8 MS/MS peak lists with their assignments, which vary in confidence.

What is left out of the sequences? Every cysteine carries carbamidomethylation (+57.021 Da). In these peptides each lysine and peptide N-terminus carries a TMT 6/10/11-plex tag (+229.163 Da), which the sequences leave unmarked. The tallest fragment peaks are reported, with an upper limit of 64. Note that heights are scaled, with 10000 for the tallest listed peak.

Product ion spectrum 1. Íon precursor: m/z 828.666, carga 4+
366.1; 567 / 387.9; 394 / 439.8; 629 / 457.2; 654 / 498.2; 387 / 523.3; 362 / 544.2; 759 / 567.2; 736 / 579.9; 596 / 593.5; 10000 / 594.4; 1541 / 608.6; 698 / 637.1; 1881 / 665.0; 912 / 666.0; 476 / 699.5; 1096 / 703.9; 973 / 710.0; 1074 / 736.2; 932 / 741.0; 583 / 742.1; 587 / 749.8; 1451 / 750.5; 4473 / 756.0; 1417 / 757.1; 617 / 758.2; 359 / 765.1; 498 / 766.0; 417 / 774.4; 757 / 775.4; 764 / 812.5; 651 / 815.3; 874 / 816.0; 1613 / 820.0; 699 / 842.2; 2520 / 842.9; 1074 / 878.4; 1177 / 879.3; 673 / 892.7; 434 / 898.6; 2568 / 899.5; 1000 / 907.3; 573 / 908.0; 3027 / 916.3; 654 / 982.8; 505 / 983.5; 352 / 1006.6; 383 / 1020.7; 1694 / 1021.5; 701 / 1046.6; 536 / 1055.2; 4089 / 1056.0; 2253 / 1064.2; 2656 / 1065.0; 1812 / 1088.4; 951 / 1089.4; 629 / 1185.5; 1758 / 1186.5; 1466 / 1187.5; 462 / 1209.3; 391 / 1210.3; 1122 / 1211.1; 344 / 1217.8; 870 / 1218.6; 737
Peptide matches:
* ASS[Phospho]PHQAGLGLSLTPSPESPPLPDVSAFSR (prob. 0.75)
* AS[Phospho]SPHQAGLGLSLTPSPESPPLPDVSAFSR (prob. 0.15)
* ASSPHQAGLGLS[Phospho]LTPSPESPPLPDVSAFSR (prob. 0.05)
From protein: Protein transport protein Sec16B (SEC16B, Q96JE7) | Residues: 946-975
Annotation (first sequence): 567.2: y5 | 878.4: y8 +PDV | 439.8: y8++ | 1088.4: y10 +PL | 1185.5: y11 +P | 593.5: y11++ | 637.1: y12++ +S | 749.8: y14++ +PE | 842.2: y16++ +PS | 523.3: b8++ | 665.0: b11++ +LGL | 1020.7: b18++ | 1064.2: b19++ +S | 1217.8: b22++ +PPL | 457.2: b3-H3PO4 | 898.6: b16-H2O++ | 1055.2: b19-H2O++ | 815.3: b14++ or b15-H3PO4++ | 879.3: y8 isotope | 1089.4: y10 isotope | 1186.5: y11 isotope

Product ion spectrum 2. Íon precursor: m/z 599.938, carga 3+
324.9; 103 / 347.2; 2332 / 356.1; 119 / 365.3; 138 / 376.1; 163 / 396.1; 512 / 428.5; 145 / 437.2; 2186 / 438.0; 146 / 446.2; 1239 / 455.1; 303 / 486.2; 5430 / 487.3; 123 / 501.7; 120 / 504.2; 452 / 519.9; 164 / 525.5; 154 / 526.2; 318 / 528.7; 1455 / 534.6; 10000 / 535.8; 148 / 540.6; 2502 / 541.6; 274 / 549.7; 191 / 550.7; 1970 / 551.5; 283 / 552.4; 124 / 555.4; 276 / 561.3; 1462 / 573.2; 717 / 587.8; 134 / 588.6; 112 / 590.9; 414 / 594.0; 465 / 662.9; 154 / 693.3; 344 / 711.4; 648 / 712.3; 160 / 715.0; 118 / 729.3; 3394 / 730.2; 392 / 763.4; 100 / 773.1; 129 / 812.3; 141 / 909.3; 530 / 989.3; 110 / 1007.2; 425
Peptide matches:
* TRHS[Phospho]PT[Phospho]PQQSNR (prob. 0.85)
* T[Phospho]RHSPT[Phospho]PQQSNR (prob. 0.10)
Calculated mass: 1796.7923 Da | From protein: Serine/arginine repetitive matrix protein 1 (SRRM1, Q8IYB3) | Residues: 411-422
Annotation (first sequence): 729.3: y6 | 1007.2: y8 +PT[Phospho] | 711.4: y6-H2O | 909.3: y8-H3PO4 | 455.1: y8-H3PO4++ | 693.3: b4-H3PO4 | 347.2: b4-H3PO4++ | 486.2: b6-H3PO4++ | 526.2: b6-H2O++ | 534.6: b7-H3PO4++ | 594.0: precursor-H2O+++ | 712.3: y6-H2O isotope | 730.2: y6 isotope

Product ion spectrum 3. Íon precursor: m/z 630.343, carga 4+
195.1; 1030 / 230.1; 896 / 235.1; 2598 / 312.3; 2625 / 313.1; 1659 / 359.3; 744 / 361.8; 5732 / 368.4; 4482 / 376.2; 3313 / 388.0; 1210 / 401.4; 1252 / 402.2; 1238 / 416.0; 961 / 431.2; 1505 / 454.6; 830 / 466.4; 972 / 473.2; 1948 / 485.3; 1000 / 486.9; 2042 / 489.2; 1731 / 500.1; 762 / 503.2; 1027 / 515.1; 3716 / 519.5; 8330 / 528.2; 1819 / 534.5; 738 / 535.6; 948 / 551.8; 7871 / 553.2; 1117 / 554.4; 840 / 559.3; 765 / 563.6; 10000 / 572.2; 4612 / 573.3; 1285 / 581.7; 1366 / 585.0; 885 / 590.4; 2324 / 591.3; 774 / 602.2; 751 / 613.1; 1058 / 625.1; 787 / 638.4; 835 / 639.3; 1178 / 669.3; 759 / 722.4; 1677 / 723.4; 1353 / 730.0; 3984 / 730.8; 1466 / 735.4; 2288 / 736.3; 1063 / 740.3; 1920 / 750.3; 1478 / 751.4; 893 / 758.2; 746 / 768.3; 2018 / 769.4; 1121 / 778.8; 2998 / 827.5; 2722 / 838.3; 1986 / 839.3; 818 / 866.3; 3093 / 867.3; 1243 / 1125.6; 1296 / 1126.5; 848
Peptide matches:
* DASS[Phospho]PVPPPHVPPPVPPLRPR (prob. 0.95)
* DAS[Phospho]SPVPPPHVPPPVPPLRPR (prob. 0.05)
Calculated mass: 2517.3460 Da | From protein: Sorbin and SH3 domain-containing protein 2 (SORBS2, O94875) | Residues: 163-183
Annotation (first sequence): 638.4: y5 | 735.4: y6 +P | 368.4: y6++ | 466.4: y8++ +PV | 515.1: y9++ +P | 1125.6: y10 +P | 563.6: y10++ | 376.2: y10+++ | 613.1: y11++ +V | 730.0: y13++ +PH | 778.8: y14++ +P | 519.5: y14+++ | 551.8: y15+++ +P | 585.0: y16+++ +V | 416.0: b2 +DA | 503.2: b3 +S | 866.3: b6 +S[Phospho]PV | 485.3: b3-H2O | 572.2: b4-H3PO4 | 768.3: b6-H3PO4 | 573.3: b4-H3PO4 isotope | 736.3: y6 isotope | 769.4: b6-H3PO4 isotope | 867.3: b6 isotope | 1126.5: y10 isotope

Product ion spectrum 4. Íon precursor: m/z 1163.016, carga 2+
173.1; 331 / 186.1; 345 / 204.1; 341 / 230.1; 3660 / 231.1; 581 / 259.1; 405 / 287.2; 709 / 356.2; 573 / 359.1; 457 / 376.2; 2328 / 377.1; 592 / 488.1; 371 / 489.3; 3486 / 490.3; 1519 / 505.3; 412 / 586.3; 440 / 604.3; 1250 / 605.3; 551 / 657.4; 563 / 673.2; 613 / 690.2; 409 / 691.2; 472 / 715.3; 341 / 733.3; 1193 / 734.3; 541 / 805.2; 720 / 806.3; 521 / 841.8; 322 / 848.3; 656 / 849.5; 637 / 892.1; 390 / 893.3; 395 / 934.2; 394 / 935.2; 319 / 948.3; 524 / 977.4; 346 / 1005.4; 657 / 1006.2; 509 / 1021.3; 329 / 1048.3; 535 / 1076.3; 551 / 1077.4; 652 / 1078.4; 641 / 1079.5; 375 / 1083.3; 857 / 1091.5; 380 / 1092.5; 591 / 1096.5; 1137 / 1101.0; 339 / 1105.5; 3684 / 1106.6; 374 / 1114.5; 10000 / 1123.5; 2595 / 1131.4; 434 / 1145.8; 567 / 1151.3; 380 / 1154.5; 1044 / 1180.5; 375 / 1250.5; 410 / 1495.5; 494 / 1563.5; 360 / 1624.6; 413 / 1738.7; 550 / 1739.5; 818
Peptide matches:
* GS[Phospho]TESCNTTTEDEDLK (prob. 0.45)
* GSTESCNT[Phospho]TTEDEDLK (prob. 0.20)
* GSTESCNTT[Phospho]TEDEDLK (prob. 0.15)
* GSTES[Phospho]CNTTTEDEDLK (prob. 0.10)
From protein: Calcium/calmodulin-dependent protein kinase type II subunit gamma (CAMK2G, Q13555) | Residues: 380-395
Annotation (first sequence): 376.2: y1 +K | 489.3: y2 +L | 604.3: y3 +D | 733.3: y4 +E | 848.3: y5 +D | 977.4: y6 +E | 1078.4: y7 +T | 287.2: b1 +G | 359.1: y1-NH3 | 715.3: y4-H2O | 1624.6: y12-NH3 | 356.2: b2-H3PO4 | 673.2: b5-H3PO4 | 1048.3: b8-H3PO4 | 1250.5: b10-H3PO4 | 1738.7: b14-H3PO4 | 259.1: a1 | 1114.5: precursor-H3PO4++ | 377.1: y1 isotope | 490.3: y2 isotope | 605.3: y3 isotope | 734.3: y4 isotope | 1079.5: y7 isotope

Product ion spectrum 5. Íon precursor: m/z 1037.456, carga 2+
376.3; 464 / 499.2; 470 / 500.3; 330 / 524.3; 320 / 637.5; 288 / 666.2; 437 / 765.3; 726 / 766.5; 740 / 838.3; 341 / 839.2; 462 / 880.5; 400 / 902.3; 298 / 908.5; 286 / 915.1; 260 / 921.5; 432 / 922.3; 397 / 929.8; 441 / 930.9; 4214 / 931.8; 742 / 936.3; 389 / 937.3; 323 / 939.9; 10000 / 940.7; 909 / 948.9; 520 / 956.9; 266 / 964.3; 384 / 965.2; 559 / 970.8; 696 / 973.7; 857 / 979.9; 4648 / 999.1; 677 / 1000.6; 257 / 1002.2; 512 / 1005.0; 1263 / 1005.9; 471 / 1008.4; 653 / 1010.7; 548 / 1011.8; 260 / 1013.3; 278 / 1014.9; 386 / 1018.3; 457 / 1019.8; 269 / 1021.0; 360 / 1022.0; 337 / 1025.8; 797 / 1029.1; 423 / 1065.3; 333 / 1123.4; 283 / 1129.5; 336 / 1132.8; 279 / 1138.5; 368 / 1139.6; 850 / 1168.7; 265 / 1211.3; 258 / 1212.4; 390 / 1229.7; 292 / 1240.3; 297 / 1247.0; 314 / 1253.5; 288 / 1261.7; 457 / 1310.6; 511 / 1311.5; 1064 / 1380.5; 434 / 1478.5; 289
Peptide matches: unknown

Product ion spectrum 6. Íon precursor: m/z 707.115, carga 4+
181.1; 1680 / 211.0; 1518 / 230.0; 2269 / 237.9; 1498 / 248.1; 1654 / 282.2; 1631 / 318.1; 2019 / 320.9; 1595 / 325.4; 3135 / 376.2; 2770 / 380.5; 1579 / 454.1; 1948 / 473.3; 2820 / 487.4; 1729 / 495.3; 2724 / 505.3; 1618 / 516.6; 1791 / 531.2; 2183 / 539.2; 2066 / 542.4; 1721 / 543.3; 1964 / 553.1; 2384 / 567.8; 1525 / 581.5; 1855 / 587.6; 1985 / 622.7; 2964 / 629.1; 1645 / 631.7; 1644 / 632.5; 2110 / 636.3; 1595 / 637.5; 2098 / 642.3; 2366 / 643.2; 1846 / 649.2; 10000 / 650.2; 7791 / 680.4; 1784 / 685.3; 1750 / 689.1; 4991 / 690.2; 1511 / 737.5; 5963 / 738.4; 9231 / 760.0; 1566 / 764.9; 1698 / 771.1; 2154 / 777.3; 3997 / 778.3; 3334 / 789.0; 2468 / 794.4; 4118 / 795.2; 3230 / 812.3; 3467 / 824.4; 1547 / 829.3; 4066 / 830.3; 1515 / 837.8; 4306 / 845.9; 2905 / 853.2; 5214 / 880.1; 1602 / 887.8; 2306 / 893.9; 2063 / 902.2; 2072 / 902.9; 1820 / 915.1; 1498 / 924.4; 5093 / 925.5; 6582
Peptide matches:
* SS[Phospho]SAPLIHGLSDLSQVFQPYTLR (prob. 0.40)
* S[Phospho]SSAPLIHGLSDLSQVFQPYTLR (prob. 0.40)
* SSS[Phospho]APLIHGLSDLSQVFQPYTLR (prob. 0.20)
From protein: PABIR family member 2 (PABIR2, Q7Z309) | Residues: 23-45
Annotation (first sequence): 649.2: y5 | 777.3: y6 +Q | 924.4: y7 +F | 642.3: b4 | 680.4: b11++ | 737.5: b12++ +D | 794.4: b13++ +L | 837.8: b14++ +S | 553.1: b3-H2O | 531.2: b9-H3PO4++ | 689.1: b12-H3PO4++ | 789.0: b14-H3PO4++ | 853.2: b15-H3PO4++ | 902.2: b15++ or b16-H3PO4++

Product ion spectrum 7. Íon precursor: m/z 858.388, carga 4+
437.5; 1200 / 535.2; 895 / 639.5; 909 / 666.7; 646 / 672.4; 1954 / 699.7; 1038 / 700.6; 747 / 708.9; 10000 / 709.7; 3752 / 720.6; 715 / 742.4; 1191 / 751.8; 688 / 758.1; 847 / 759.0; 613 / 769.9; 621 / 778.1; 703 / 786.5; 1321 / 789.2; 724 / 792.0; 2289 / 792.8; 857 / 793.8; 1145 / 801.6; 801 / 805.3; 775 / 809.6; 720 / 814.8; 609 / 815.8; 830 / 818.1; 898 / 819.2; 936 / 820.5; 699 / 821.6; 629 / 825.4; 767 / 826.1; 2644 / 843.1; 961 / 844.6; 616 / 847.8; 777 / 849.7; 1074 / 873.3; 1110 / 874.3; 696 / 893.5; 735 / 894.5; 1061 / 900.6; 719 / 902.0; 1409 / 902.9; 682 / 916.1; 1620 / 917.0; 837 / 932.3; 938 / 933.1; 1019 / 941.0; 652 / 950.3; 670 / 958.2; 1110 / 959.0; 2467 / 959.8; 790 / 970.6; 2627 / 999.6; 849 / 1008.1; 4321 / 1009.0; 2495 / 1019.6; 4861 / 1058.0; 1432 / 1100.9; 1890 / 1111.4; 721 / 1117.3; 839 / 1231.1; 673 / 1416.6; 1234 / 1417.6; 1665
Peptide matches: unassigned

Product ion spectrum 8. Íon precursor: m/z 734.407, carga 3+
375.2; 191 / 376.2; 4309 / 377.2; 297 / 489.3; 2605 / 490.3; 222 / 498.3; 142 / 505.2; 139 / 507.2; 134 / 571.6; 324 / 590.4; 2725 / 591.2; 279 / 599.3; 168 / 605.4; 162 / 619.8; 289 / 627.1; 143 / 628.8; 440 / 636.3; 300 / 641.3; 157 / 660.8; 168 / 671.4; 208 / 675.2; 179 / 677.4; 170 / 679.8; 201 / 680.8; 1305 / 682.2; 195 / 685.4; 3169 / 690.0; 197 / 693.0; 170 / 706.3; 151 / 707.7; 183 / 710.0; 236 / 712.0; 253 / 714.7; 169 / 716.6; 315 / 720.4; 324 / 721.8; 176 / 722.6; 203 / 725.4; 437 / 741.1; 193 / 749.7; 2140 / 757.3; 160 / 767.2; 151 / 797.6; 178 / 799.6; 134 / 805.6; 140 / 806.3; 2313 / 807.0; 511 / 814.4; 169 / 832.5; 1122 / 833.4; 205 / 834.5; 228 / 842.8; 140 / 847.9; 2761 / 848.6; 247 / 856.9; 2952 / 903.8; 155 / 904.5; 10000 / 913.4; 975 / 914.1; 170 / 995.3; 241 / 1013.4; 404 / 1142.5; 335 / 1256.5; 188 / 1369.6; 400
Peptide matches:
* LSTS[Phospho]TTIENIEITIK (prob. 0.30)
* LS[Phospho]TSTTIENIEITIK (prob. 0.25)
* LSTST[Phospho]TIENIEITIK (prob. 0.15)
* LSTSTT[Phospho]IENIEITIK (prob. 0.15)
From protein: Gamma-adducin (ADD3, Q9UEY8) | Residues: 649-663
Annotation (first sequence): 376.2: y1 +K | 489.3: y2 +I | 590.4: y3 +T | 832.5: y5 +EI | 1013.4: b7 | 1142.5: b8 +E | 571.6: b8++ | 628.8: b9++ +N | 1369.6: b10 +I | 685.4: b10++ | 749.7: b11++ +E | 806.3: b12++ +I | 856.9: b13++ +T | 913.4: b14++ +I | 995.3: b7-H2O | 619.8: b9-H2O++ | 636.3: b10-H3PO4++ | 847.9: b13-H2O++ | 904.5: b14-H2O++ | 377.2: y1 isotope | 490.3: y2 isotope | 591.2: y3 isotope | 833.4: y5 isotope

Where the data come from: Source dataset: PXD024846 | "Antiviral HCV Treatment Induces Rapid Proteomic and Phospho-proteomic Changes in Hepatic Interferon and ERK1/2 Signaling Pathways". organism=Homo sapiens. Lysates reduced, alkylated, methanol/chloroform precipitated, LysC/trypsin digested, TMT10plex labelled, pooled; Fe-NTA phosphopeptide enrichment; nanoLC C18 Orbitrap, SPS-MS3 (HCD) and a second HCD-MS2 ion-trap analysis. Acquired on Orbitrap Fusion. Fragment m/z values are accurate only to about 0.5.